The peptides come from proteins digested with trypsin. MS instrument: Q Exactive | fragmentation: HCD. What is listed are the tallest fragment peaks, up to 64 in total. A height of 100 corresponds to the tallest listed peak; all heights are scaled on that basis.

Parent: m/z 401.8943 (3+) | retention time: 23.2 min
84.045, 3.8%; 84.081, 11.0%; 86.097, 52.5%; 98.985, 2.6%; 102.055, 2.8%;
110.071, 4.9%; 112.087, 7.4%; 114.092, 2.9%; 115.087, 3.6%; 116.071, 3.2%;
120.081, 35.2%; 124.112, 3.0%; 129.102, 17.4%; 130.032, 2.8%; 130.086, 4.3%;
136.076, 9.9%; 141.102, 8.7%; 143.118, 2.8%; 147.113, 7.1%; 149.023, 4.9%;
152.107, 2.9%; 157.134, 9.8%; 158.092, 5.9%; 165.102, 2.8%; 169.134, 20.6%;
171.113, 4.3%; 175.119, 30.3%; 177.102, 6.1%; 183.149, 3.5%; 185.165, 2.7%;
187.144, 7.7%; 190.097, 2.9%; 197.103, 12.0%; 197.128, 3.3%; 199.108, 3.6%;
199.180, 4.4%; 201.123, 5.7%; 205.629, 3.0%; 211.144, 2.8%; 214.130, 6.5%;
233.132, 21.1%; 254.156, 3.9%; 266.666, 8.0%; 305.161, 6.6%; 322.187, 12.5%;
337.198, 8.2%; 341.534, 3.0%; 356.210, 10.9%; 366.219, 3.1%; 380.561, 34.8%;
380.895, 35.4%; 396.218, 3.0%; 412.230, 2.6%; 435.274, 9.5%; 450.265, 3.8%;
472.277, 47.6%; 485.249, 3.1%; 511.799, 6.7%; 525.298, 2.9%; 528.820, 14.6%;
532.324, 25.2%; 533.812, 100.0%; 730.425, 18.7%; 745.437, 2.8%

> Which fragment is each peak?
175.119: y1+
322.187: y2+
435.274: y3+
532.324: y4+
266.666: y4++
730.425: y6+
472.277: y8++
528.820: y9++
158.092: y1-NH3+
305.161: y2-NH3+
197.128: b2-CH4SO+
233.132: a2+
380.561: precursor-CH4SO+++
396.218: precursor-NH3+++
143.118: internal IG-CO
171.113: internal IG
183.149: internal PL-CO
199.108: internal PT
211.144: internal PL
214.130: internal GR
412.230: internal GRPT
86.097: immonium L/I
112.087: immonium R-NH3
120.081: immonium F
380.895: precursor-CH4SO+++ iso1

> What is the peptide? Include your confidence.
M(+15.99)IGRPTPLFR, probability 99%

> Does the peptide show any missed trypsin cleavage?
No, none.